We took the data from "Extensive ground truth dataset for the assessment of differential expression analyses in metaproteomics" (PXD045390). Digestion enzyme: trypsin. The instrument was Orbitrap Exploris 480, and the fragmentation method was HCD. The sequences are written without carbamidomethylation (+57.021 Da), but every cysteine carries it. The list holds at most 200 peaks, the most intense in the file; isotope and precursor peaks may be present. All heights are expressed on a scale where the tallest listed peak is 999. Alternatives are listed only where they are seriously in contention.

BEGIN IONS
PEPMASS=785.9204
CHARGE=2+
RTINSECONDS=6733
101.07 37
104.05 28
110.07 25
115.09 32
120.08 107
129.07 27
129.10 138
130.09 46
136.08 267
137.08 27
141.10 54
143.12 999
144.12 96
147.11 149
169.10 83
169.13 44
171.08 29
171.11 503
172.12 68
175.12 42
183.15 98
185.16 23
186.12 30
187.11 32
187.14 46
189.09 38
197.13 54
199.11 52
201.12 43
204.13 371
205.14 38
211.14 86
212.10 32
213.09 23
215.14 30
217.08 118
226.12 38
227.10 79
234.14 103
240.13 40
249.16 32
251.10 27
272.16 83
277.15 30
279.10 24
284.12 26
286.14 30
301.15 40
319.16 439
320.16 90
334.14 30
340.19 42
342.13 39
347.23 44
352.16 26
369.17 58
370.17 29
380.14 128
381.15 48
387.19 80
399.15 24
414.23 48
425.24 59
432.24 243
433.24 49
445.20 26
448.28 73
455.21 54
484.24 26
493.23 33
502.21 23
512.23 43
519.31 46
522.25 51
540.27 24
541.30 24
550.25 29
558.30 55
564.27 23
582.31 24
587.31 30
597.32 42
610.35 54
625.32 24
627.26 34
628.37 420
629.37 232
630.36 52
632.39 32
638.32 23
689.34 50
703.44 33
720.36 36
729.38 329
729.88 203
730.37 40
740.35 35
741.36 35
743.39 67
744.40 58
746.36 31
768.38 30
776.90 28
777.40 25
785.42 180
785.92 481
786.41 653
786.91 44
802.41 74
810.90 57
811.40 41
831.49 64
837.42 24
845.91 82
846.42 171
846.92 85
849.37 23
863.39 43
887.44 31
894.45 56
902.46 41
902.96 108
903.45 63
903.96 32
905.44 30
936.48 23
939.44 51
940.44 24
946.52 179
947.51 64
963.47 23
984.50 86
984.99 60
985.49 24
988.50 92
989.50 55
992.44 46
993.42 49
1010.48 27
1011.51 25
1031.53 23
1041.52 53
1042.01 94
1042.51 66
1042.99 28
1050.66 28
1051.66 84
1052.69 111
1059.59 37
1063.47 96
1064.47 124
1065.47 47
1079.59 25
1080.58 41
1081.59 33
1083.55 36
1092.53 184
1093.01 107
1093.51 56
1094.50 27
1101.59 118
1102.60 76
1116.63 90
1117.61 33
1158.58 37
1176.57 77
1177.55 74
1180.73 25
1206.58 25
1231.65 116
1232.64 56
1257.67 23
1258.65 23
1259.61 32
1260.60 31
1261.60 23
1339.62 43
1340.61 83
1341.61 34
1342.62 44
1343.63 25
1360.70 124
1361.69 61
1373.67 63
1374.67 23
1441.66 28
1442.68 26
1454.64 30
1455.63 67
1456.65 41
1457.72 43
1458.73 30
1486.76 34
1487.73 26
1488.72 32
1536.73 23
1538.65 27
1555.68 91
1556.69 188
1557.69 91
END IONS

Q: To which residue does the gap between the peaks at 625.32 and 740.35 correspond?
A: With a residue mass of 115.03, aspartate (D) matches the gap of 115.03.

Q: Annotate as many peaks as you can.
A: Imm-Q 101.07, y1-H2O 129.10, y1-NH3 130.09, y1 147.11, a2 183.15, b2 211.14, y2 234.14, b3 340.19, y3 347.23, y4 448.28, b4 455.21, a5 484.24, b5 512.23, y5 519.31, a6 597.32, b6 625.32, y6 632.39, y7 703.44, y14-H2O^2 720.36, y14^2 729.38, y14^2 M+1 729.88, b7 740.35, prec-H2O^2 776.90, prec-H2O^2 M+1 777.40, prec^2 785.92, y8 831.49, b9 939.44, b9 M+1 940.44, y9 946.52, y9 M+1 947.51, y10 1059.59, y11 1116.63, b12-H2O 1206.58, y12 1231.65, y13 1360.70, y13 M+1 1361.69, y14 1457.72, y14 M+1 1458.73

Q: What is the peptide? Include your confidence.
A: {"LPEDGIDQALATLSK": "99%"}

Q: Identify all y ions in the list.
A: y1, y2, y3, y4, y5, y6, y7, y8, y9, y10, y11, y12, y13 and y14.

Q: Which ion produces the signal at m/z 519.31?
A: The ion y5 gives the peak at m/z 519.31; it corresponds to the last 5 residues (ATLSK), charge 1+.

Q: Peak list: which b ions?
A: b2, b3, b4, b5, b6, b7 and b9.